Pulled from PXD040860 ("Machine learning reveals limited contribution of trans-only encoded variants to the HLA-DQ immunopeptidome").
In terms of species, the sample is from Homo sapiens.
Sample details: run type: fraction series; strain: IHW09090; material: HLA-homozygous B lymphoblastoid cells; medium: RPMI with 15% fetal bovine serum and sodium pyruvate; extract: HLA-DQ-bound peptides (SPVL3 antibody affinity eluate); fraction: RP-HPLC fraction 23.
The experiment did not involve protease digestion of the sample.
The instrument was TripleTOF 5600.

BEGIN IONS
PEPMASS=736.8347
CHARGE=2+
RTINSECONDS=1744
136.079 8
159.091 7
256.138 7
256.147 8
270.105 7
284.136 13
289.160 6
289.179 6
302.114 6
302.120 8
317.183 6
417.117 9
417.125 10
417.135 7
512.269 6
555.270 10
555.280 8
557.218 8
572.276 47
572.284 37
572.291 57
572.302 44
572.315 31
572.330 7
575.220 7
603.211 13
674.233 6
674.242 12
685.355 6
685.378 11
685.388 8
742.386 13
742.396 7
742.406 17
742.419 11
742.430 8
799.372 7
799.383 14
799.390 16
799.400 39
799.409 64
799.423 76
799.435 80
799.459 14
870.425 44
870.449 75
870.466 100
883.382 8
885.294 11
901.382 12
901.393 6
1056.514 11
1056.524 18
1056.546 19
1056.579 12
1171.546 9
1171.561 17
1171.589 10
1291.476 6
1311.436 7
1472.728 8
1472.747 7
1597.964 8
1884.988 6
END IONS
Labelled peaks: 159.09 (W immonium); 289.16 (y3+); 417.13 (b4+); 555.27 (y5-NH3+); 572.29 (y5+); 603.21 (b5+); 674.24 (b6+); 685.38 (y6+); 742.40 (y7+); 799.42 (y8+); 870.47 (y9+); 901.38 (b9+); 1056.55 (y10+); 1171.56 (y11+)
Rank 1: DGEDWAGGLPWGGR
Conf.: 99%
Formula: C65H89N19O21
Intensity explained: 30%
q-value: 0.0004
Species: Homo sapiens
Precursor neutral mass: 1471.655 Da
Residues the ladder does not order: D1-E3, P10-W11, G12-R14